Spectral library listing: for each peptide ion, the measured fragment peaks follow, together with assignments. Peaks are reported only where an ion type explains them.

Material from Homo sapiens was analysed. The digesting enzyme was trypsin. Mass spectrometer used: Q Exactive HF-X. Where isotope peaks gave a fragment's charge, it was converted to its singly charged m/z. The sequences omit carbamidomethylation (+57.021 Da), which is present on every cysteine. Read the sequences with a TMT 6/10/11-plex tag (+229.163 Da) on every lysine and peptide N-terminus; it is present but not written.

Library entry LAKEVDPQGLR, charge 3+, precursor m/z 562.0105
102.055 53 "E immonium"; 158.093 84 "y1-NH3"; 175.120 368 "y1"; 230.171 711 "tag ion"; 283.141 59 "int(PQG)"
315.260 73 "a1"; 343.255 124 "b1"; 450.801 63 "b4²⁺"; 553.309 54 "y5-NH3"; 570.338 999 "y5"
999.661 66 "b5"; 1114.692 730 "b6"
ID confidence: 0.99

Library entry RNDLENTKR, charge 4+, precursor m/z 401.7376
102.055 134 "E immonium"; 112.087 155 "R-NH3 immonium"; 158.093 118 "y1-NH3"; 175.119 548 "y1"; 193.640 115 "b1²⁺"
230.171 999 "tag ion"; 250.661 82 "b2²⁺"; 364.718 58 "b4²⁺"; 483.288 43 "b2-NH3"; 598.316 241 "b3-NH3"
615.343 921 "b3"; 747.468 143 "y4"; 829.474 66 "a5"; 857.469 191 "b5"; 876.511 158 "y5"
971.511 93 "b6"; 989.596 120 "y6"; 1603.928 76 "precursor"
ID confidence: 0.99

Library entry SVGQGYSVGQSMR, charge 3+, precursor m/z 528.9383
101.071 84 "Q immonium"; 136.076 999 "Y immonium"; 158.093 79 "y1-NH3"; 159.113 179 "int(SV-CO)"; 175.119 217 "y1"
186.088 89 "int(GQ)"; 187.108 55 "int(SV)"; 230.171 209 "tag ion"; 251.104 42 "int(YS)"; 255.110 42 "int(GQS-H2O)"
273.120 71 "int(GQS)"; 289.134 56 "y2-NH3"; 317.203 191 "b1"; 376.166 78 "y3-NH3"; 388.277 84 "a2"
393.193 92 "y3"; 416.272 239 "b2"; 473.293 340 "b3"; 521.252 65 "y4"; 561.246 50 "y5-NH3"
573.358 159 "a4"; 578.273 702 "y5"; 601.353 411 "b4"; 630.379 68 "a5"; 641.346 76 "b5-NH3"
658.374 657 "b5"; 677.342 201 "y6"; 764.374 188 "y7"; 821.439 79 "b6"; 890.459 50 "b7-H2O"
ID confidence: 0.99

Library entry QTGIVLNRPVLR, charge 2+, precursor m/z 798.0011
112.087 26 "R-NH3 immonium"; 175.119 178 "y1"; 230.171 223 "tag ion"; 330.235 71 "a1"; 358.230 136 "b1"
459.277 39 "b2"; 467.299 20 "y4-NH3"; 484.325 90 "y4"; 516.299 46 "b3"; 601.389 27 "a4"
629.384 72 "b4"; 728.452 72 "b5"; 788.999 33 "precursor-H2O²⁺"; 841.537 34 "b6"; 1094.650 31 "b8-NH3"
1111.682 60 "b8"; 1220.750 37 "y11-NH3"; 1237.776 38 "y11"; 1392.891 58 "a11"; 1420.886 40 "b11"
1595.001 999 "precursor"
ID confidence: 0.99

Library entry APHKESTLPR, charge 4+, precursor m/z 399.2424
110.072 471 "H immonium"; 158.093 76 "y1-NH3"; 175.119 424 "y1"; 230.171 999 "tag ion"; 255.146 102 "y2-NH3"
272.173 109 "y2"; 301.208 404 "b1"; 507.326 317 "a3"; 535.321 131 "b3"; 573.337 91 "y5"
ID confidence: 0.99